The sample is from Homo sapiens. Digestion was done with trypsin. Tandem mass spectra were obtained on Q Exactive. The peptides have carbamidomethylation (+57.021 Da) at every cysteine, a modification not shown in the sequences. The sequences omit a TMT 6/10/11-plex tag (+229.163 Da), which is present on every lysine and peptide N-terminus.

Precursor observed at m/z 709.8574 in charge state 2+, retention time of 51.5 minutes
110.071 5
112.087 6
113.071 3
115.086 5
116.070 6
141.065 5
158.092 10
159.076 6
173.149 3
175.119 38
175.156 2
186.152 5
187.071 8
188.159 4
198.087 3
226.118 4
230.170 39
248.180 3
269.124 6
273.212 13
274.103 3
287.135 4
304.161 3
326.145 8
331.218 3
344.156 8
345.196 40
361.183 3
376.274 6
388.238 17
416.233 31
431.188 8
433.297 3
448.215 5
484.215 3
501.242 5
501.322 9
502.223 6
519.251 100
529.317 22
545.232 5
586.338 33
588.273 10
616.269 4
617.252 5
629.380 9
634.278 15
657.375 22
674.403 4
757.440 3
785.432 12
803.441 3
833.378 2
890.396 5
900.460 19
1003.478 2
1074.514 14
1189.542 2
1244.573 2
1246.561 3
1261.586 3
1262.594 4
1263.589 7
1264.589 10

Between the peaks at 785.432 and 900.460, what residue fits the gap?
The observed gap, 115.028, agrees with the residue mass of asparagine (N) with deamidation, 115.027.

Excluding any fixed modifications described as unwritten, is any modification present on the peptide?
Yes, the peptide has deamidation on N7.

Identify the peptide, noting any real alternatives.
DALGAQN[+0.9840]ASGER (99%)

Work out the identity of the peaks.
y1 = 175.12, y2 = 304.16, y3 = 361.18, y4 = 448.22, y5 = 519.25, y6 = 634.28, y8 = 833.38, y9 = 890.40, y10 = 1003.48, y11 = 1074.51, b1 = 345.20, b2 = 416.23, b3 = 529.32, b4 = 586.34, b5 = 657.38, b6 = 785.43, b7 = 900.46, y1-17 = 158.09, y2-17 = 287.14, y3-17 = 344.16, y4-17 = 431.19, y5-18 = 501.24, y5-17 = 502.22, y6-18 = 616.27, y6-17 = 617.25, a2 = 388.24, a3 = 501.32, a5 = 629.38, a6 = 757.44, internal-AS-18 = 141.07, internal-AS = 159.08, internal-N[+0.9840]A = 187.07, internal-N[+0.9840]AS = 274.10, imm R-17 = 112.09, whole tag = 230.17